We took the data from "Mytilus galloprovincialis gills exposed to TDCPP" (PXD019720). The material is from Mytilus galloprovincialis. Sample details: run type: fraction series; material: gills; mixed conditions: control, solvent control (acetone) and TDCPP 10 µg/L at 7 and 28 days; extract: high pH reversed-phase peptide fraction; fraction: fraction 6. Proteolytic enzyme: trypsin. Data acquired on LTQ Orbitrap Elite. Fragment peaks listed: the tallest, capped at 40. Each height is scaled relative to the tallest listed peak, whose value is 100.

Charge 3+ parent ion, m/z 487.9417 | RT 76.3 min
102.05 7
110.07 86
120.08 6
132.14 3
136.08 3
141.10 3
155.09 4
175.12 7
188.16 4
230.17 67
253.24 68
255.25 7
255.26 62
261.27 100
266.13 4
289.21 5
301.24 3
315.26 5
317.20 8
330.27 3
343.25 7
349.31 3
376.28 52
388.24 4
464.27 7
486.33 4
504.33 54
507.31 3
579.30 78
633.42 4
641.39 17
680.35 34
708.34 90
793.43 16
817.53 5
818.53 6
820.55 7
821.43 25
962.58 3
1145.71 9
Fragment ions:
mz,ion
376.28,y1
504.33,y2
641.39,y3
317.20,b1
464.27,b2
579.30,b3
708.34,b4
821.43,b5
486.33,y2-H2O
289.21,a1
680.35,a4
793.43,a5
266.13,internal HQ
102.05,imm. E
110.07,imm. H
120.08,imm. F
230.17,whole tag
Match: [TMT6plex]-SFDELHQK[TMT6plex] - near certain
Mods: a TMT 6/10/11-plex tag on the N-terminus and a TMT 6/10/11-plex tag on K8; Formula: C60[13C]8H106N14[15N]2O19; Calculated monoisotopic mass: 1460.8029 Da; Precursor error: +0.2 ppm; Share of listed intensity explained: 63%; Bond coverage: 7 of 7; Precursor neutral mass: 1460.803 Da; Stretches of unproven order: none